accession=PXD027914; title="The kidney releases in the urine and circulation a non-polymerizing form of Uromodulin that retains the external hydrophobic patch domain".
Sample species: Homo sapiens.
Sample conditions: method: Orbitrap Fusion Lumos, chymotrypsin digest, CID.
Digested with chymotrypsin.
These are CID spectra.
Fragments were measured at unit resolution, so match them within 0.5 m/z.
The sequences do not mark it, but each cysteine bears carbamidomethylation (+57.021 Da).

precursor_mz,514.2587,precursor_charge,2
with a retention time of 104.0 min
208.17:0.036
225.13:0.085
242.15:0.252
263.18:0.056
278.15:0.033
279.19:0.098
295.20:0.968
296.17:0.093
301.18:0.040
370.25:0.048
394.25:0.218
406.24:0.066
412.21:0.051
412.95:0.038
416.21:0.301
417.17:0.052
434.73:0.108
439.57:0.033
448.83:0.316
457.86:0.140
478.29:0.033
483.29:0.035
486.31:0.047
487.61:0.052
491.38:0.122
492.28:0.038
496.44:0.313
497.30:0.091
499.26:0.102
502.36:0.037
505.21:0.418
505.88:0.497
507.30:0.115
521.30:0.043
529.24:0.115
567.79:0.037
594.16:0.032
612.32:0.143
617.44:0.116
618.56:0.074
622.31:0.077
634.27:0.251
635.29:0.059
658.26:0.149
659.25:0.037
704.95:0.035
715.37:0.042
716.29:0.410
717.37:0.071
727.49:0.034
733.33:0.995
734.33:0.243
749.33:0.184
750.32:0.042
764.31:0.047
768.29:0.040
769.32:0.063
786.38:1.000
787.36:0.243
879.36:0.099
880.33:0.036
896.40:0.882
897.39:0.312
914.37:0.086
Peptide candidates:
1. AGNYDLVYL	0.90
Chemical formula: C48H70N10O15
Monoisotopic mass: 1026.5022 Da
Mass error: +0.6 ppm
Bond coverage: 5 of 8
Neutral mass: 1026.503 Da
Ion assignments: b3-H2O at 225.13, y2-NH3 at 278.15, y2 at 295.20, y3 at 394.25, b4 at 406.24, parent-H2O(2+) at 505.21, y4 at 507.30, b5 at 521.30, y5 at 622.31, b6 at 634.27, b6+i at 635.29, b7-H2O at 715.37, b7-NH3 at 716.29, b7-NH3+i at 717.37, b7 at 733.33, b7+i at 734.33, b8-NH3 at 879.36, b8-NH3+i at 880.33, b8 at 896.40, b8+i at 897.39